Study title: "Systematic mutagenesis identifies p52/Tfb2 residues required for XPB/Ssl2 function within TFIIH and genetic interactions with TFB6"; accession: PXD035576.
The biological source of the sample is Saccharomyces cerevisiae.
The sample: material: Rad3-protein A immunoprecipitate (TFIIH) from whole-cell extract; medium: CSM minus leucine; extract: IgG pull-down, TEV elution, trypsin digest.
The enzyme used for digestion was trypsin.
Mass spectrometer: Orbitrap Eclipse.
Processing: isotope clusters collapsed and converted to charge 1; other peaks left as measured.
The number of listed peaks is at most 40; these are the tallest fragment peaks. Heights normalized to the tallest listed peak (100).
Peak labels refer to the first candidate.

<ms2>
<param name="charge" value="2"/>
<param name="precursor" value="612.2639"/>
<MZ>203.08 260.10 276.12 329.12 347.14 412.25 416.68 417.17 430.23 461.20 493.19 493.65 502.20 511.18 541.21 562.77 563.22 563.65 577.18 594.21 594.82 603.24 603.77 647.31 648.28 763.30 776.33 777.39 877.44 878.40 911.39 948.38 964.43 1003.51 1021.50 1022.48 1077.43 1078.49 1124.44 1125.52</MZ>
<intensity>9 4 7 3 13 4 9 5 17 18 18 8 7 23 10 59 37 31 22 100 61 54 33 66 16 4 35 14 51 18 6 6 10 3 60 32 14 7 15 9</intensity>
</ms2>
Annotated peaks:
| m/z | ion |
|---|---|
| 647.31 | y6 |
| 964.43 | y9 |
| 260.10 | b3 |
| 347.14 | b4 |
| 763.30 | b8 |
| 948.38 | b10 |
| 1077.43 | b11 |
| 417.17 | int TEGE |
What it could be:
  VCGSTEGENAEK	very likely, 90%
Measured neutral mass: 1222.513 Da